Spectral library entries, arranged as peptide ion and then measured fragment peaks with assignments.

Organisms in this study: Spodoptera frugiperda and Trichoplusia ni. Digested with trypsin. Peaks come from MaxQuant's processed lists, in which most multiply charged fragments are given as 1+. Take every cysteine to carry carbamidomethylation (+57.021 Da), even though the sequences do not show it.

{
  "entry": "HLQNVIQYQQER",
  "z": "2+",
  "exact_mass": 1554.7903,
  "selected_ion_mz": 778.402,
  "masses": [110.072, 129.102, 131.118, 136.076, 138.066, 147.113, 158.093, 175.119, 178.134, 183.056, 204.134, 206.129, 223.155, 242.150, 243.110, 251.150, 342.177, 344.172, 359.182, 361.199, 379.210, 432.221, 455.262, 493.249, 560.279, 564.328, 592.320, 723.341, 851.402, 964.486, 974.464, 1063.558, 1177.596, 1205.506, 1287.645, 1288.630, 1305.656, 1316.619, 1418.739, 1520.753],
  "heights": [100, 7, 4, 8, 8, 6, 5, 31, 13, 4, 4, 5, 89, 7, 4, 89, 6, 6, 3, 39, 4, 4, 4, 9, 5, 6, 11, 14, 22, 41, 4, 15, 44, 4, 6, 29, 92, 5, 34, 7],
  "annotation": ["immonium H", "", "", "immonium Y", "", "", "y1-NH3", "y1", "", "", "", "", "a2", "internal-LQ", "internal-QN", "b2", "internal-QNV", "", "", "b3-H2O", "b3", "y3", "internal-LQNV", "b4", "y4", "a5", "b5", "y5", "y6", "y7", "", "y8", "y9", "", "y10-H2O", "y10-NH3", "y10", "", "y11", ""]
}
Chance of being right: 0.99

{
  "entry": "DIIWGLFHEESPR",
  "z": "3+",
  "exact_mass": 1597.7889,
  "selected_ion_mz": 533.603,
  "masses": [110.072, 120.081, 129.102, 130.065, 130.086, 136.075, 141.102, 143.118, 147.113, 156.102, 159.092, 171.113, 174.055, 175.119, 183.113, 185.128, 187.144, 197.128, 199.180, 201.123, 215.139, 219.113, 229.118, 233.165, 244.108, 255.144, 267.110, 272.174, 273.121, 285.135, 332.196, 357.191, 359.203, 488.245, 617.290, 754.347, 901.413, 1071.518, 1240.571, 1257.595],
  "heights": [20, 59, 10, 8, 12, 16, 24, 22, 12, 6, 20, 10, 6, 23, 5, 8, 6, 6, 6, 100, 8, 6, 28, 6, 17, 5, 8, 11, 6, 6, 8, 10, 11, 14, 30, 56, 36, 37, 16, 16],
  "annotation": ["immonium H", "immonium F", "", "", "", "", "", "internal-GL-CO", "", "", "immonium W", "internal-GL", "", "y1", "", "", "", "", "", "a2", "", "", "b2", "", "internal-WG", "y2-NH3", "internal-HE", "y2", "", "internal-FH", "", "internal-IWG", "y3", "y4", "y5", "y6", "y7", "y9", "y10-NH3", "y10"]
}
Chance of being right: 0.99